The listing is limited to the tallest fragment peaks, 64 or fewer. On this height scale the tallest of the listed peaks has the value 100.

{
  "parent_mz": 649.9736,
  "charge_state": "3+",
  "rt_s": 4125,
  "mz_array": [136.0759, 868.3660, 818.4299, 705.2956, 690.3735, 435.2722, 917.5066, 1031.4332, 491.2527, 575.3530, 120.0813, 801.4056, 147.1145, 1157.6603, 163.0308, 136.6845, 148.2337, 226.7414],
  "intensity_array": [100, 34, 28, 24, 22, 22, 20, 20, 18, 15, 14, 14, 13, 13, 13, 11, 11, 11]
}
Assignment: HSFFADYYVQDVESLK [very likely]
Calculated monoisotopic mass: 1946.9050 Da
Precursor error: -3.1 ppm
Explained intensity: 76%
Protein's organism: Aspergillus oryzae
Measured neutral mass: 1946.899 Da
Ions assigned: {"imm(Y)": 136.0759, "b7": 868.3660, "y7": 818.4299, "b6": 705.2956, "y6": 690.3735, "y8": 917.5066, "b8": 1031.4332, "y5": 575.3530, "imm(F)": 120.0813, "y7-NH3": 801.4056, "y1": 147.1145}

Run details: The study covers Lathyrus oleraceus and Aspergillus oryzae RIB40. Sample conditions: material: aqueous extract of colonized pea; time: 7 days; medium: whole yellow pea (solid-state fermentation). Digestion was done with trypsin. Spectrometer: Orbitrap Exploris 480.